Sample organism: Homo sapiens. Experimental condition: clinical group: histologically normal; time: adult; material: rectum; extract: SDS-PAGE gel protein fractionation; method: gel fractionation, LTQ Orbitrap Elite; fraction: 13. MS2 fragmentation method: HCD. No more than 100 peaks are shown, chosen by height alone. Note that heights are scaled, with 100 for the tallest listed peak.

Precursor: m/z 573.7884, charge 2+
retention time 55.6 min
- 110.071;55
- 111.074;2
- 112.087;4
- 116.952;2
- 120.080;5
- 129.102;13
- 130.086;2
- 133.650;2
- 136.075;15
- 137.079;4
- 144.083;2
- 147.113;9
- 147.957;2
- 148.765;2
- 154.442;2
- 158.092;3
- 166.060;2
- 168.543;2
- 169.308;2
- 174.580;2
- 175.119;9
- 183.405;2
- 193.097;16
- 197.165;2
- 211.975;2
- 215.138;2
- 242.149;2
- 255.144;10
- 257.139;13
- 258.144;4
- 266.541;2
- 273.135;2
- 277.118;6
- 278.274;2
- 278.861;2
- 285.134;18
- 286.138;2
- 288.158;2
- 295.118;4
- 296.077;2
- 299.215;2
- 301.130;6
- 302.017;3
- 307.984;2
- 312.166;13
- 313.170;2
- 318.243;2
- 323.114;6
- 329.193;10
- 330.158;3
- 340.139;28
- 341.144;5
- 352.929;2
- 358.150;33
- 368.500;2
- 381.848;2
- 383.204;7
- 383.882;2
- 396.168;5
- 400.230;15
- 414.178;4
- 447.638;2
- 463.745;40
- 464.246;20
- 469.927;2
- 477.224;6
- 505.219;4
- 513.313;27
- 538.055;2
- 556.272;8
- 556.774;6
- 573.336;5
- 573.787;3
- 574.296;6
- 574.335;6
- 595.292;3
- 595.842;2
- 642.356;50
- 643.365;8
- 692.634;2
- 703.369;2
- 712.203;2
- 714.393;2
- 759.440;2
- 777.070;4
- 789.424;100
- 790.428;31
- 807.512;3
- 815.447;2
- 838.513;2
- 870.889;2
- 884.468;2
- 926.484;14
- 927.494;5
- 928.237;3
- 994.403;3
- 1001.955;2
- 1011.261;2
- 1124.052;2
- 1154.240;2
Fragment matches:
mz,ion
175.119,y1 +R
329.193,y3 +GP
400.230,y4 +A
513.313,y5 +L
642.356,y6 +E
789.424,y7 +F
926.484,y8 +H
463.745,y8^2
358.150,b3 +GYH
505.219,b4 +F
158.092,y1-17
255.144,y2-17
312.166,y3-17
383.204,y4-17
340.139,b3-18
193.097,a2
330.158,a3
477.224,a4
573.787,p^2
242.149,int(LAG)
257.139,int(HF-28)
273.135,int(YH-28)
277.118,int(FE)
285.134,int(HF)
301.130,int(YH)
396.168,int(HFE-18)
414.178,int(HFE)
110.071,H immonium
112.087,R-17 immonium
120.080,F immonium
136.075,Y immonium
111.074,H immonium 13C
137.079,Y immonium 13C
258.144,int(HF-28) 13C
286.138,int(HF) 13C
313.170,y3-17 13C
341.144,b3-18 13C
464.246,y8^2 13C
643.365,y6 13C
790.428,y7 13C
927.494,y8 13C
Sequence: GYHFELAGPR (near certain)
Modifications: none
Chemical formula: C53H75N15O14
Calculated monoisotopic mass: 1145.5618 Da
Precursor mass error: +0.4 ppm
Matched intensity: 77%
Backbone bonds with an ion: 7 of 9
From protein: Leiomodin-1 (LMOD1, P29536)
Taxon: Homo sapiens
Neutral mass: 1145.562 Da